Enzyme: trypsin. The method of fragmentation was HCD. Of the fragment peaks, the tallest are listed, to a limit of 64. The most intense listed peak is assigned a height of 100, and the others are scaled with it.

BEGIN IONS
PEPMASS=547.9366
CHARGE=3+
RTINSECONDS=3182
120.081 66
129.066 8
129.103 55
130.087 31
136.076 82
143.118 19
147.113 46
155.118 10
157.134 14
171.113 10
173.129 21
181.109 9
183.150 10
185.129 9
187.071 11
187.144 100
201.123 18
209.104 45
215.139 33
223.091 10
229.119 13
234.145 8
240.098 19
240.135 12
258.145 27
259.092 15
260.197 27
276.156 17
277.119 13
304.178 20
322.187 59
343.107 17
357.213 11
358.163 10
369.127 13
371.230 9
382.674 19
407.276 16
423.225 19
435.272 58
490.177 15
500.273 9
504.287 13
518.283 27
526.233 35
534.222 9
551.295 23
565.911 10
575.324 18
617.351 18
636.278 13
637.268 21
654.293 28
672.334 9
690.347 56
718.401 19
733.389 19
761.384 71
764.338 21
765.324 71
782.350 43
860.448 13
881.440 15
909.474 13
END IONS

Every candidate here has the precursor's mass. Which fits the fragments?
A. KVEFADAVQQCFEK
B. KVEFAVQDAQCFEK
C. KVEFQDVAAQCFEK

Final answer: A, KVEFADAVQQCFEK. The b and y ion matches total 12 for A, 8 for B and 7 for C.

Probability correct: 0.99
Annotated peaks:
120.081	Imm-F
129.103	y1-H2O
130.087	y1-NH3
143.118	internal-AV-CO
147.113	y1
171.113	internal-AV
187.071	internal-AD
201.123	internal-VE-CO
229.119	internal-VE
258.145	y2-H2O
276.156	y2
277.119	internal-EF
357.213	b3
382.674	y6-H2O++
423.225	y3
504.287	b4
526.233	y4
575.324	b5
636.278	y5-H2O
637.268	y5-NH3
654.293	y5
672.334	b6-H2O
690.347	b6
733.389	a7
761.384	b7
764.338	y6-H2O
765.324	y6-NH3
782.350	y6
860.448	b8